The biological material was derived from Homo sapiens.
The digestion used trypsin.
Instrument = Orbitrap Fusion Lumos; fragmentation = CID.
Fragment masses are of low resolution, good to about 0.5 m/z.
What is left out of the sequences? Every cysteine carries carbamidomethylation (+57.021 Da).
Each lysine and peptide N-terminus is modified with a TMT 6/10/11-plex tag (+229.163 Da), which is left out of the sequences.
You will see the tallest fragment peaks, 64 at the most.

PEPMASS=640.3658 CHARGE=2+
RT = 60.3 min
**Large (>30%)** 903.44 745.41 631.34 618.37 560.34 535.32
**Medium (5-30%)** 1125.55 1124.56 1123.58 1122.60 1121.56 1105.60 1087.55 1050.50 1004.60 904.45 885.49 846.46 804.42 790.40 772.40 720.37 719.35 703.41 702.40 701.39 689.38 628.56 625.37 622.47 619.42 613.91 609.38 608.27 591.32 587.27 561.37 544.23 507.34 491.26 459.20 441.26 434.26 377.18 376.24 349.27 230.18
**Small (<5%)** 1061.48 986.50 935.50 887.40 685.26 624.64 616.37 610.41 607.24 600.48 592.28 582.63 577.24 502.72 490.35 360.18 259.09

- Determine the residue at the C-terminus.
  It is arginine (R).

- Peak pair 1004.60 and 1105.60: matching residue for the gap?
  The gap amounts to 101.00; the matching residue is threonine (T) at residue mass 101.05.

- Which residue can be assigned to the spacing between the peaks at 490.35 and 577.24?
  The observed gap, 86.89, agrees with the residue mass of serine (S), 87.03.

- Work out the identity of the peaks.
  490.35  y4
577.24  y5
745.41  y7
846.46  y8
903.44  y9
434.26  b2
535.32  b3
703.41  b5
790.40  b6
1004.60  b8
1105.60  b9
259.09  y2-NH3
360.18  y3-NH3
772.40  b6-H2O
986.50  b8-H2O
1087.55  b9-H2O
349.27  a1
507.34  a3
377.18  y3 or b1
631.34  precursor-H2O(2+)
904.45  y9 13C

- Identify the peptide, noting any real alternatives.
  FGTPASLTTR, 0.99

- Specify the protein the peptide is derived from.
  FYN-binding protein 1 (FYB1, O15117), residues 92 to 101.